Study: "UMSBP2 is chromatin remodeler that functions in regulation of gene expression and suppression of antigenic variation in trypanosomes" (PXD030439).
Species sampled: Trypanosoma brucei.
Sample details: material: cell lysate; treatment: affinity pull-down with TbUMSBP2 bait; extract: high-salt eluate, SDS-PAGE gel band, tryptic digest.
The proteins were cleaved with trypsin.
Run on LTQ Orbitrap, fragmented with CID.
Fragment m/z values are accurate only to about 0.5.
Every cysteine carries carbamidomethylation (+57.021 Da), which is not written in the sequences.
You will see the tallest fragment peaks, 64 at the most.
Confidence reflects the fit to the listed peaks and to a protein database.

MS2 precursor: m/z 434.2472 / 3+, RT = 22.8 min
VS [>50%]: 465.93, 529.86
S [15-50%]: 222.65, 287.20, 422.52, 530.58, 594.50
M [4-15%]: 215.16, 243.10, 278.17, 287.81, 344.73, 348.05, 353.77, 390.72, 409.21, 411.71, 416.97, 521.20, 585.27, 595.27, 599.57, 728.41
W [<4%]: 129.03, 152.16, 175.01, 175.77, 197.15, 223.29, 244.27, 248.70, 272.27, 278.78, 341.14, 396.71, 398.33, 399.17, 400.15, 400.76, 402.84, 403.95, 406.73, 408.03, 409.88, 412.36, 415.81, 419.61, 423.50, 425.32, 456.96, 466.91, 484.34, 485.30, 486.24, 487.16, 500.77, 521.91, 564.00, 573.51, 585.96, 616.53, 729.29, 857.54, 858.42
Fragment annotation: 175.01 -> y1, 222.65 -> y3^2, 287.20 -> y4^2, 344.73 -> y5^2, 409.21 -> y6^2, 465.93 -> y7^2, 529.86 -> y8^2, 353.77 -> y8^3, 594.50 -> y9^2, 243.10 -> b2, 728.41 -> b6, 857.54 -> b7, 564.00 -> b9^2, 390.72 -> y9-H2O^3, 215.16 -> a2, 729.29 -> b6 iso1, 858.42 -> b7 iso1
Sequences that fit:
#1 LEKIEDELRR, probability 0.99
Molecular formula: C55H97N17O19 | Monoisotopic mass: 1299.7147 Da | Mass error: +3.9 ppm | Share of listed intensity explained: 61% | Bond coverage: 8 of 9 | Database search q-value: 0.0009 | Protein match: 69 kDa paraflagellar rod protein (PFRA, P22225) | Residues: 157-166 | Protein's organism: Trypanosoma brucei | Precursor neutral mass: 1299.720 Da